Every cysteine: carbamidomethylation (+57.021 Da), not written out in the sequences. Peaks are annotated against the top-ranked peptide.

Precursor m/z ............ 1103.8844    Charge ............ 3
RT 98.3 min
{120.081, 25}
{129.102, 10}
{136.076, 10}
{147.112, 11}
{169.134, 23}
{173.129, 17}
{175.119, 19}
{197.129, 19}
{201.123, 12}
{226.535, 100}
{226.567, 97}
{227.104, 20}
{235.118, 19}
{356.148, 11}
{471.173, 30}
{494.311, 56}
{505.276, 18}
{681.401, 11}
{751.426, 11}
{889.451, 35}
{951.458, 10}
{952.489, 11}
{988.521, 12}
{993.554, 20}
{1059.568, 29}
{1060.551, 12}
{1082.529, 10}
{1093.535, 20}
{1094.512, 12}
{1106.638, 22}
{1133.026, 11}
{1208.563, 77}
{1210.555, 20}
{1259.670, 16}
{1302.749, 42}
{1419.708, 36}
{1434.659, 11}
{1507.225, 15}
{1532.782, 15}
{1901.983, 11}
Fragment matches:
* 147.11 = y_1+ +K
* 494.31 = y_4+ +PHL
* 751.43 = y_6+ +AW
* 993.55 = y_8+ +EL
* 1106.64 = y_9+ +L
* 1302.75 = y_11+ +PV
* 1901.98 = y_16+
* 1082.53 = y_18++ +FD
* 201.12 = b_2+ +SI
* 129.10 = y_1-H2O+
* 173.13 = a_2+
* 356.15 = int PEE
* 471.17 = int DPEE
* 505.28 = int PPPVN
* 120.08 = F immonium
Putative IDs:
- SIPPPVNPTGDAFDPEEDEPVLELAWPHLK - probable, 90%
Modified residues: none; Formula: C152H225N35O48; Error: +2.2 ppm; Bonds covered: 9 of 29; Source protein: Protein phosphatase 2A regulatory B subunit (FOMPIDRAFT_68442, S8FYH2); Position in protein: 103-132; Residues whose order the peaks leave open: S1-I2, P3-A12, F13-D14, P15-E19, P20-V21, E23-L24, A25-W26, P27-L29

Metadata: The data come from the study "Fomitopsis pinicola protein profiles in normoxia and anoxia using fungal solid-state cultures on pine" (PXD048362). Source organism: Fomitopsis pinicola. Enzymatic digestion was performed using trypsin. The instrument was Orbitrap Exploris 480.